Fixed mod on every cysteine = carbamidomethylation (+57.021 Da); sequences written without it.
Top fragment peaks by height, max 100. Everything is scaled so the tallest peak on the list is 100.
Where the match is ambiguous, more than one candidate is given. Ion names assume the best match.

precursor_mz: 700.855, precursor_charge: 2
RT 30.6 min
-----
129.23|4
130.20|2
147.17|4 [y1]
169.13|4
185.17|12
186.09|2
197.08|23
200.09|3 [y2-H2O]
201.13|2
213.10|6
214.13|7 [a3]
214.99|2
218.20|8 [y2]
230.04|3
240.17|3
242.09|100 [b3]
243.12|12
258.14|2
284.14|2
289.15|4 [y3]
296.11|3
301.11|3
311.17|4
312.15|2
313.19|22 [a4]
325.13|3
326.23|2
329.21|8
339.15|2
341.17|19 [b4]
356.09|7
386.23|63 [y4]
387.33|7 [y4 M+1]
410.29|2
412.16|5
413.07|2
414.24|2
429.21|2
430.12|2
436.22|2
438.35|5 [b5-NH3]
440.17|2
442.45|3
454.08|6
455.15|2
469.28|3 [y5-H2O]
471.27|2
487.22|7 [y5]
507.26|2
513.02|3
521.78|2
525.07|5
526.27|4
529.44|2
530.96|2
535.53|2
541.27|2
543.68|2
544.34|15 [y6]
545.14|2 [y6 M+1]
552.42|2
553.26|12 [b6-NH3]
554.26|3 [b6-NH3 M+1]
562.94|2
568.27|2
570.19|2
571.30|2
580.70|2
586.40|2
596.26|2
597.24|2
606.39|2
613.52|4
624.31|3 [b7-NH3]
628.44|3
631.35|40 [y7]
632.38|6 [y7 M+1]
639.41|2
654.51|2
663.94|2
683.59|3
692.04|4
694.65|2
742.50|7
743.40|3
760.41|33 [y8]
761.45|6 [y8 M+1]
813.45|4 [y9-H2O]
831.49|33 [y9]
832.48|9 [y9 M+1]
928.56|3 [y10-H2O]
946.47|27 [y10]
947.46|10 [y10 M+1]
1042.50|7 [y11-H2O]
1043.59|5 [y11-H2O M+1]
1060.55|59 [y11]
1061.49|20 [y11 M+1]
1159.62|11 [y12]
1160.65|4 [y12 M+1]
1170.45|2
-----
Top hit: GALVNDAESGTPAAK
Confidence in the match: 99%
Modifications: none
Monoisotopic mass: 1399.6943 Da
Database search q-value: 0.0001

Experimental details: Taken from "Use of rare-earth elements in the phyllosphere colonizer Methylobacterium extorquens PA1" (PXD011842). organism=Methylorubrum extorquens PA1. The sample: strain: PA1; material: bacterial cells; setting: in planta (Arabidopsis thaliana phyllosphere). Peptides were produced with trypsin as the protease. Spectra were recorded on Orbitrap Fusion using HCD fragmentation. Fragments were measured at unit resolution, so match them within 0.5 m/z.